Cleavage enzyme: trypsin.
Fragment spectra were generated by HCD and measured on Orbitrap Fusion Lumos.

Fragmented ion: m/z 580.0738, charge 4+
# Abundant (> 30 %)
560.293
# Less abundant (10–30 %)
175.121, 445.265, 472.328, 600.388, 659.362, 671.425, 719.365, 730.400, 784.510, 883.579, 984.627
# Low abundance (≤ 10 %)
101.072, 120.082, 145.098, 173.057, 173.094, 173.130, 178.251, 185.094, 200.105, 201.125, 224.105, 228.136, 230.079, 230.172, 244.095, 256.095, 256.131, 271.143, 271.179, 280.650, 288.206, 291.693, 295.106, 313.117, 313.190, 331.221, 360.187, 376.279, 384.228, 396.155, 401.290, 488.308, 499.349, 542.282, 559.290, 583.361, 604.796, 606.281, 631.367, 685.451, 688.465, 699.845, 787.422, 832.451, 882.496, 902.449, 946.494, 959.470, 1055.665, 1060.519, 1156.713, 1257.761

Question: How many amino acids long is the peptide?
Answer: Number of residues: 21.

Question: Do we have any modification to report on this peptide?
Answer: Yes, the peptide carries a TMT 6/10/11-plex tag on the N-terminus.

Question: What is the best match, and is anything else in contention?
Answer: (+229.16)-TNDVAGDGTTTATVLAQAIIR
Conf.: firm
Runners-up: none found

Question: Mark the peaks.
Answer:
b3	560.293
y6	671.425
y7	784.510
b4	659.362
y5	600.388
y9	984.627
y4	472.328
y1	175.121
b2	445.265
b5	730.400
y8	883.579
y10	1055.665
b7	902.449
y11	1156.713
y3	401.290
TV-CO internal	173.130
cleaved tag	230.172
y2	288.206
AQ internal	200.105
AQA internal	271.143
b8	959.470
y2-NH3	271.179
LAQ internal	313.190
LAQA internal	384.228
TA internal	173.094
b6	787.422
b1	331.221
y12	1257.761
TA-CO internal	145.098
y5-NH3	583.361
AGD internal	244.095
VAG internal	228.136
TV internal	201.125
imm(Q)	101.072
a4	631.367
ND internal	230.079
GD internal	173.057
b3-H2O	542.282
b9	1060.519